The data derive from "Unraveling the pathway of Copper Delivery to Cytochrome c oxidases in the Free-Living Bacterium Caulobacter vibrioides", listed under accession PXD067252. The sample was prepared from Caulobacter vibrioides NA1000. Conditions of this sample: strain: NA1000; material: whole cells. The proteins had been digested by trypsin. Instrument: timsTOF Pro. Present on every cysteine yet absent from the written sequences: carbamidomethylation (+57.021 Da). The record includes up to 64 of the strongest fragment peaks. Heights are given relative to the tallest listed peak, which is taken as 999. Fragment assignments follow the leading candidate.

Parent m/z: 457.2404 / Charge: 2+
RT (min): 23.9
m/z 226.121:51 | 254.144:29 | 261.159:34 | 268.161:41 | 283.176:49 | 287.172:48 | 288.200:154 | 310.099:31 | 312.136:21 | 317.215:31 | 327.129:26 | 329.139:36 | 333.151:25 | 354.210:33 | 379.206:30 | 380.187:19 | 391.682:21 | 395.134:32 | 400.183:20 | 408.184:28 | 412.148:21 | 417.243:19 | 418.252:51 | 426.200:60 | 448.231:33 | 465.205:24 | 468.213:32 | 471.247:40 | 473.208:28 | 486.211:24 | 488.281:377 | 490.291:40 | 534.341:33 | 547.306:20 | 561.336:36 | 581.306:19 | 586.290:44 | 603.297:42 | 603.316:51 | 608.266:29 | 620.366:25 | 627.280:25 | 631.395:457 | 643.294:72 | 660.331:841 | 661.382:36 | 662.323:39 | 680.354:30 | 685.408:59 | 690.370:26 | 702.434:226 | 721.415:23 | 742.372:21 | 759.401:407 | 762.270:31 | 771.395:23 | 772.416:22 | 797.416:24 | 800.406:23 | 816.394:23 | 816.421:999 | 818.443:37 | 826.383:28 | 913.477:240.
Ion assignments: 288.200: y_2; 417.243: y_3; 488.281: y_4; 603.316: y_5; 660.331: y_6; 759.401: y_7; 816.421: y_8; 426.200: b_5; 586.290: y_5-NH3; 643.294: y_6-NH3; 742.372: y_7-NH3; 408.184: b_5-H2O; 608.266: b_7-H2O; 448.231: parent-H2O²⁺; 913.477: parent
Best hit: PGVGDAELR (99%)
Mods: none | Calculated monoisotopic mass: 912.4665 Da | Precursor error: -0.3 ppm | Share of listed intensity explained: 61% | Bond coverage: 7 of 8 | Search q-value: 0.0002 | Source protein: DUF885 domain-containing protein (CCNA_02093, A0A0H3C9R8) | Position in protein: 33-41 | Taxon: Caulobacter vibrioides | Measured neutral mass: 912.466 Da | Peptide ends: one end was not made by the enzyme